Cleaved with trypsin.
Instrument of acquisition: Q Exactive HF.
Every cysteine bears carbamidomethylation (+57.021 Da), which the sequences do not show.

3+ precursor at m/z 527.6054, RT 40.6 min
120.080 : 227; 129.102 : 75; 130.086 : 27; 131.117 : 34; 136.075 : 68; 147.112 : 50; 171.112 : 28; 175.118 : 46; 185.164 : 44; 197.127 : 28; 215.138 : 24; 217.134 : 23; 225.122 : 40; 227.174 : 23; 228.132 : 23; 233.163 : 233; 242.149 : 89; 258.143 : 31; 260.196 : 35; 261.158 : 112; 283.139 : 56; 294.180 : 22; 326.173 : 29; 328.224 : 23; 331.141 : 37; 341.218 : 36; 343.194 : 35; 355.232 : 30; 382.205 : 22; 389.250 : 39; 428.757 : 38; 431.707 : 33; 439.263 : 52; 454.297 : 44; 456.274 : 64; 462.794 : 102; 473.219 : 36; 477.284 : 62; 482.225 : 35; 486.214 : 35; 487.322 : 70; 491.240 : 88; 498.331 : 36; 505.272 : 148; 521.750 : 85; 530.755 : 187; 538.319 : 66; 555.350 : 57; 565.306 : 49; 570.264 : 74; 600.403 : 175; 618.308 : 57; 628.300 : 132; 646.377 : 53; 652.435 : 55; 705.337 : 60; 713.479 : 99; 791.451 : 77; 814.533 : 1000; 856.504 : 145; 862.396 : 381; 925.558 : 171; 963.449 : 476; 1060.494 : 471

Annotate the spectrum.
147.112 (y1) | 491.240 (y4) | 628.300 (y5) | 862.396 (y7) | 431.707 (y7²⁺) | 963.449 (y8) | 482.225 (y8²⁺) | 1060.494 (y9) | 530.755 (y9²⁺) | 261.158 (b2) | 129.102 (y1-H2O) | 130.086 (y1-NH3) | 258.143 (y2-NH3) | 473.219 (y8-H2O²⁺) | 521.750 (y9-H2O²⁺) | 233.163 (a2) | 227.174 (internal-LL) | 570.264 (internal-PTSFH) | 120.080 (immonium F)

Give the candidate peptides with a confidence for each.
{"FLLFPTSFHSEQK": "99%"}